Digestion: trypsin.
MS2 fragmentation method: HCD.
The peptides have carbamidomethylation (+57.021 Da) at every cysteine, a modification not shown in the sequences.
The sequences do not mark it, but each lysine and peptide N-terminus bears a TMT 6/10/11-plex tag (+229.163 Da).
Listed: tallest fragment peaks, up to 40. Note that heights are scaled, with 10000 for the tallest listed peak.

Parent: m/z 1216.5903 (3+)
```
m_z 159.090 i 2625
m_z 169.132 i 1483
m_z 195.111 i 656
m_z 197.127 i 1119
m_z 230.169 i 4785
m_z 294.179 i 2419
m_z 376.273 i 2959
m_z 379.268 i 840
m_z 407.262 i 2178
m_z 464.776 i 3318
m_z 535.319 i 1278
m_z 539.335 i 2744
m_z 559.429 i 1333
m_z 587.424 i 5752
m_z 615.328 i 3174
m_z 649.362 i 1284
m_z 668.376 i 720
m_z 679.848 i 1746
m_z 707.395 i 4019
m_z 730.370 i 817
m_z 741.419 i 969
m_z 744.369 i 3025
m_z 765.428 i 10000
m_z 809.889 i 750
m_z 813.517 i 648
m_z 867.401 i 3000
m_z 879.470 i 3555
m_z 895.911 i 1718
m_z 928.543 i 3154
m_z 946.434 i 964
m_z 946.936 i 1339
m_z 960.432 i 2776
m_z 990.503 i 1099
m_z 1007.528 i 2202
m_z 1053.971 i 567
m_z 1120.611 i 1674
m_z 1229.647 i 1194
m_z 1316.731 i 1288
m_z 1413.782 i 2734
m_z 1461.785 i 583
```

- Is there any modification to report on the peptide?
  No, nothing to report.

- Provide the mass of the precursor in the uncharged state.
  That works out to 3646.749 Da: (m/z − 1.00728) × 3.

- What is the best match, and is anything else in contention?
  KPEDWDEEMDGEWEPPVIQNPEYK
Match probability: 0.99

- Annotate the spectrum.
  - imm W, 159.09
- internal PV-CO, 169.13
- internal PP, 195.11
- internal PV, 197.13
- intact tag, 230.17
- internal PPV, 294.18
- y(1)+, 376.27
- b(3)++, 407.26
- b(4)++, 464.78
- internal PPVIQ, 535.32
- y(2)+, 539.34
- a(1)+, 559.43
- b(1)+, 587.42
- b(6)++, 615.33
- internal PPVIQN, 649.36
- y(3)+, 668.38
- b(7)++, 679.85
- y(10)++, 707.40
- b(8)++, 744.37
- y(4)+, 765.43
- b(9)++, 809.89
- b(3)+, 813.52
- b(10)++, 867.40
- y(5)+, 879.47
- b(11)++, 895.91
- b(4)+, 928.54
- b(12)++, 960.43
- y(6)-NH3+, 990.50
- y(6)+, 1007.53
- y(7)+, 1120.61
- b(6)+, 1229.65
- y(9)+, 1316.73
- y(10)+, 1413.78